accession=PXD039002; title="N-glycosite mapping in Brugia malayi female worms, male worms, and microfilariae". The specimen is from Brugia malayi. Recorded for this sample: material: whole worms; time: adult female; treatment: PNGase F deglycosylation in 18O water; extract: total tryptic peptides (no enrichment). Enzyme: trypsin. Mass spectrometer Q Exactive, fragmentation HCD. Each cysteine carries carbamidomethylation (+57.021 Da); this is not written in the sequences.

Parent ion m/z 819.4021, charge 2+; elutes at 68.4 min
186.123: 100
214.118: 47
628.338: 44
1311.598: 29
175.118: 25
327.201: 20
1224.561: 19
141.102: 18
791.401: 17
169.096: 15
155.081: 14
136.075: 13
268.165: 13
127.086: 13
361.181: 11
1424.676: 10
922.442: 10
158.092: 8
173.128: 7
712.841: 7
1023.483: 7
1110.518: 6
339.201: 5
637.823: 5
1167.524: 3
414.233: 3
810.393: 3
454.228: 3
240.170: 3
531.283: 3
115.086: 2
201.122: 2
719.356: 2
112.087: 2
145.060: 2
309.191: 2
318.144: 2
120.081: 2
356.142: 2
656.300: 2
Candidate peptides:
  NVLSGGSTMYPGIADR	very high
Mods: none; Formula: C69H112N20O24S; Calculated mass: 1636.7879 Da; Explained intensity: 90%; Cleavage: one end was not made by the enzyme
Fragment assignments: [(112.087, "imm R-NH3"), (127.086, "internal PG-CO"), (136.075, "imm Y"), (145.060, "internal SG"), (155.081, "internal PG"), (158.092, "y1-NH3"), (173.128, "internal LS-CO"), (175.118, "y1"), (186.123, "a2"), (201.122, "internal LS"), (214.118, "b2"), (268.165, "internal PGI"), (309.191, "b3-H2O"), (318.144, "internal YPG"), (327.201, "b3"), (339.201, "internal PGIA"), (361.181, "y3"), (414.233, "b4"), (454.228, "b5-NH3"), (531.283, "y5"), (628.338, "y6"), (656.300, "y13 2+"), (712.841, "y14 2+"), (791.401, "y7"), (810.393, "precursor-H2O 2+"), (922.442, "y8"), (1023.483, "y9"), (1110.518, "y10"), (1224.561, "y12"), (1311.598, "y13"), (1424.676, "y14")]